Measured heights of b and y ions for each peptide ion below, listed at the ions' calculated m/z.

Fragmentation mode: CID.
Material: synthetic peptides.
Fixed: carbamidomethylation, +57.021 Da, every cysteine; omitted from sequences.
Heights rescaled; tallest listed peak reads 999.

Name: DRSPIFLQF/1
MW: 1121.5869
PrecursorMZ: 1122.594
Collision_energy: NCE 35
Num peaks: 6
716.373 20 b6
764.434 30 y6
829.457 30 b7
851.466 10 y7
957.515 130 b8
1007.567 999 y8

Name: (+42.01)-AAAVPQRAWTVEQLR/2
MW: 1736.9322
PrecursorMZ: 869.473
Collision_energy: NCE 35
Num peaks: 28
256.129 240 b3
288.203 40 y2
355.198 130 b4
368.709 10 b7^2+
416.262 480 y3
545.304 120 y4
580.309 100 b6
597.325 20 b11^2+
644.373 170 y5
661.846 50 b12^2+
692.378 589 y11^2+
736.410 210 b7
741.912 230 y12^2+
745.420 300 y6
777.431 150 y13^2+
782.418 30 b14^2+
807.447 140 b8
812.950 40 y14^2+
931.500 390 y7
993.526 290 b9
1002.537 639 y8
1094.574 210 b10
1158.638 20 y9
1193.643 360 b11
1322.685 999 b12
1383.749 150 y11
1450.744 230 b13
1563.828 420 b14

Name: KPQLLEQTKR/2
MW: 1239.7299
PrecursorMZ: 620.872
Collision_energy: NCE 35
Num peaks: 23
175.119 28 y1
226.155 125 b2
303.214 42 y2
354.214 14 b3
387.727 28 y6^2+
404.262 28 y3
419.245 14 b7^2+
444.269 14 y7^2+
467.298 42 b4
508.298 69 y8^2+
532.320 125 y4
533.816 55 b9^2+
556.825 999 y9^2+
580.382 153 b5
661.363 153 y5
709.424 83 b6
774.447 180 y6
837.483 28 b7
887.531 236 y7
938.531 69 b8
1015.589 166 y8
1066.625 180 b9
1112.642 250 y9

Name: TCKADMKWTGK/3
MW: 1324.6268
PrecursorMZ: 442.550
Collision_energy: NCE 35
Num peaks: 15
262.086 30 b2
305.182 20 y3
310.182 20 y5^2+
375.702 999 y6^2+
418.194 30 b7^2+
433.215 70 y7^2+
468.734 30 y8^2+
491.261 140 y4
511.233 10 b8^2+
532.781 120 y9^2+
576.245 430 b5
590.268 20 b10^2+
612.797 40 y10^2+
619.356 40 y5
707.285 20 b6

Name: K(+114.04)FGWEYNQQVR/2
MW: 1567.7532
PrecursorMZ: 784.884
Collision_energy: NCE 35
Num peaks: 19
274.187 40 y2
390.214 220 b2
402.246 80 y3
447.235 100 b3
530.305 110 y4
633.314 240 b4
644.347 260 y5
663.815 20 y10^2+
762.357 260 b5
807.411 440 y6
925.420 120 b6
936.453 549 y7
1039.463 60 b7
1122.533 190 y8
1167.522 50 b8
1179.554 999 y9
1295.580 40 b9
1326.623 90 y10
1394.649 100 b10

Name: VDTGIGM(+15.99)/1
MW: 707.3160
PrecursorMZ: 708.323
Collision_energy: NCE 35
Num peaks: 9
223.075 80 y2
316.150 20 b3
336.159 90 y3
373.172 60 b4
393.180 110 y4
486.256 999 b5
494.228 609 y5
543.277 430 b6
609.255 40 y6

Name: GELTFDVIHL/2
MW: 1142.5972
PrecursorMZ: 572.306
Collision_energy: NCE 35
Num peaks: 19
187.071 195 b2
269.161 219 y2
300.155 244 b3
382.245 195 y3
401.203 536 b4
422.732 24 y7^2+
479.274 901 y8^2+
481.313 219 y4
506.759 366 b9^2+
543.795 171 y9^2+
548.271 219 b5
596.340 512 y5
663.298 146 b6
743.409 950 y6
762.367 171 b7
844.456 999 y7
875.451 268 b8
957.540 439 y8
1012.510 122 b9

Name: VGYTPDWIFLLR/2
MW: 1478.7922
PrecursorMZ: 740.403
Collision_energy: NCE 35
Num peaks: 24
288.203 100 y2
320.160 40 b3
401.287 50 y3
421.208 170 b4
424.263 10 y6^2+
518.261 40 b5
530.303 130 y8^2+
548.355 140 y4
580.827 120 y9^2+
633.288 90 b6
661.440 80 y5
662.358 90 y10^2+
690.869 90 y11^2+
819.367 30 b7
847.519 70 y6
932.451 50 b8
962.546 40 y7
1059.599 999 y8
1079.520 80 b9
1160.646 150 y9
1192.604 50 b10
1305.688 80 b11
1323.710 10 y10
1380.731 20 y11

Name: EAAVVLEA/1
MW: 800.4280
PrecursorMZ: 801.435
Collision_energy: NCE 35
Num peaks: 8
272.124 20 b3
371.193 90 b4
431.250 70 y4
470.261 240 b5
530.318 20 y5
583.345 490 b6
601.356 30 y6
712.388 999 b7